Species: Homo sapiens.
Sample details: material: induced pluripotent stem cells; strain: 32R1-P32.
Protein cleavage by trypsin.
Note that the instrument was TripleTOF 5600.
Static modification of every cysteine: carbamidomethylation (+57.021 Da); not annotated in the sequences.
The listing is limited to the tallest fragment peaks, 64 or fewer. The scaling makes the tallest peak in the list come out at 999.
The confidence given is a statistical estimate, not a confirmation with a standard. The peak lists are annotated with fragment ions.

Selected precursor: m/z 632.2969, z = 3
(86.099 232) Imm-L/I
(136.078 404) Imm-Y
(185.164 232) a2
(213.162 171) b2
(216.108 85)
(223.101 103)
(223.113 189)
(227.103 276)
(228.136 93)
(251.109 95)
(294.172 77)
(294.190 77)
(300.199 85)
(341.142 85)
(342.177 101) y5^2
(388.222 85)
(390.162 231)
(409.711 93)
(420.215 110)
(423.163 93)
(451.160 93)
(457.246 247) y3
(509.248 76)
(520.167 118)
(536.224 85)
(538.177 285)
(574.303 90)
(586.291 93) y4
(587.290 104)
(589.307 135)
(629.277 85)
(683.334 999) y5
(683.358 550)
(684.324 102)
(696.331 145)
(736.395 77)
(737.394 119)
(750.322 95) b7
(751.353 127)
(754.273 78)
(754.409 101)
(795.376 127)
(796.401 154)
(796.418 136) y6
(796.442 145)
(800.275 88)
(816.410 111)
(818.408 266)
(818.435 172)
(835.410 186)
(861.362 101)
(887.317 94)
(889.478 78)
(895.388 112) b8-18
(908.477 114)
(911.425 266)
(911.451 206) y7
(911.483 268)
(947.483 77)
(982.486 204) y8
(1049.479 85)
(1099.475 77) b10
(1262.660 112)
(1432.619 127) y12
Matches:
- VISYGDDYADLPEYFK (confidence 0.99)
Modifications: none; Theoretical neutral mass: 1893.8673 Da; Precursor error: +0.8 ppm; Explained intensity: 34%; Cleavages seen: 9 of 15; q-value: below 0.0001; Protein match: Protein FAM118B (FAM118B, Q9BPY3); Position in protein: 300-315; Organism: Homo sapiens; Observed mass: 1893.869 Da